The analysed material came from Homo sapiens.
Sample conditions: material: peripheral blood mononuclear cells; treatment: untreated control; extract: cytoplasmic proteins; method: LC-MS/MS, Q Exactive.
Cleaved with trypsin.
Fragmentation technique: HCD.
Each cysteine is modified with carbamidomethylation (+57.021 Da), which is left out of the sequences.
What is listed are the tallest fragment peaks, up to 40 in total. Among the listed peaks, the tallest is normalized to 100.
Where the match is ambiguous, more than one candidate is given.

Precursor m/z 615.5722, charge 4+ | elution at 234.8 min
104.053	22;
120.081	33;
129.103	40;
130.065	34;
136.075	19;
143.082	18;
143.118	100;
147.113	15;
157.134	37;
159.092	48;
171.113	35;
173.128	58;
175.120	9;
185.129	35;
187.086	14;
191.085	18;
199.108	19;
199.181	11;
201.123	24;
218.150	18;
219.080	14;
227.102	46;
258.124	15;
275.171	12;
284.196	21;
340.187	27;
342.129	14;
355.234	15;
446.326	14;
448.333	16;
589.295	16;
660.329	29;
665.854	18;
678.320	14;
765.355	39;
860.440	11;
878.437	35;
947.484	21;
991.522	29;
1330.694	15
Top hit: GILAIAWSMADPELLLSCGKDAK
Probability correct: 90%
Alternatives: none found
Modified residues: only the fixed ones | Chemical formula: C109H179N27O33S2 | Theoretical neutral mass: 2458.2600 Da | Precursor error: -0.1 ppm | Intensity explained: 69% | Bonds covered: 10 of 22 | Protein match: Protein transport protein Sec31A (SEC31A, O94979) | Position in protein: 262-284 | Neutral mass: 2458.260 Da
Fragment ions: 143.118 = a2+; 159.092 = imm W; 227.102 = PE internal; 129.103 = y1-H2O+; 765.355 = y7+; 157.134 = LA-CO internal; 185.129 = LA internal; 171.113 = b2+; 878.437 = y8+; 991.522 = y9+; 340.187 = PEL internal; 201.123 = y2-NH3+; 104.053 = imm M; 284.196 = b3+; 199.108 = PE-CO internal; 191.085 = SM-CO internal; 218.150 = y2+; 665.854 = y12++; 258.124 = AW internal; 147.113 = y1+; 355.234 = b4+; 1330.694 = y12+; 219.080 = SM internal; 678.320 = y6+; 342.129 = DPE internal